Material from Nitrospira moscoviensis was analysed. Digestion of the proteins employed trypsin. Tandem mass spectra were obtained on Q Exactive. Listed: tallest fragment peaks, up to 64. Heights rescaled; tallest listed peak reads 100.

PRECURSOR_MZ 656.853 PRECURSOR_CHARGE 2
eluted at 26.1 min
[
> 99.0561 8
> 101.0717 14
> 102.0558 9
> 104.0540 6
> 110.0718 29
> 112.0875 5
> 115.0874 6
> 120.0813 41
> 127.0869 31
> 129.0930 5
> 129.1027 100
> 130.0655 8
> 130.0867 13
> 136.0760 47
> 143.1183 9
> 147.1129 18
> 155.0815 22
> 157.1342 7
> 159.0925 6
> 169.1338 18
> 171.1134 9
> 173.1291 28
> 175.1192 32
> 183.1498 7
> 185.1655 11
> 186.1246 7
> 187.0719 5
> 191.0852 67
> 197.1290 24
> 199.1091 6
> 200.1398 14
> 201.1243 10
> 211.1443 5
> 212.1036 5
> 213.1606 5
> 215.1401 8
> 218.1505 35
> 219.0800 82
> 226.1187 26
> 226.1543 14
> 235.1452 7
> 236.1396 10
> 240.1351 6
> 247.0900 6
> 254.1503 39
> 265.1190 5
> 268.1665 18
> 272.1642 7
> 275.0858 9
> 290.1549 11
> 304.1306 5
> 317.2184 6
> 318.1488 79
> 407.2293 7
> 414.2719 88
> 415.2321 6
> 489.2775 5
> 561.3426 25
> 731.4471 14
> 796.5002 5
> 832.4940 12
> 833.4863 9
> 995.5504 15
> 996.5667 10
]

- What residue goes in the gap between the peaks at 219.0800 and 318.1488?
  Gap of 99.0688 observed, consistent with residue mass 99.0684 for valine (V).

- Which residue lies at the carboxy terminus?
  Lysine, written K.

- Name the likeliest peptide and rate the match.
  M(ox)AVYTGIFPVAK, probability 99%

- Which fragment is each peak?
  * 104.0540 = M immonium
* 120.0813 = F immonium
* 129.1027 = y1-H2O+
* 130.0867 = y1-NH3+
* 136.0760 = Y immonium
* 143.1183 = int. AV-CO
* 147.1129 = y1+
* 155.0815 = b2-CH4SO+
* 169.1338 = int. PV-CO
* 171.1134 = int. AV
* 191.0852 = a2+
* 197.1290 = int. PV
* 200.1398 = y2-H2O+
* 201.1243 = y2-NH3+
* 218.1505 = y2+
* 219.0800 = b2+
* 254.1503 = b3-CH4SO+
* 265.1190 = int. YT
* 268.1665 = int. PVA
* 290.1549 = a3+
* 317.2184 = y3+
* 318.1488 = b3+
* 414.2719 = y4+
* 415.2321 = int. GIFP
* 489.2775 = y9-H2O++
* 561.3426 = y5+
* 731.4471 = y7+
* 832.4940 = y8+
* 995.5504 = y9+

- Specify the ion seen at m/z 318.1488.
  m/z 318.1488: b3+, the first 3 residues (MAV), charge 1+.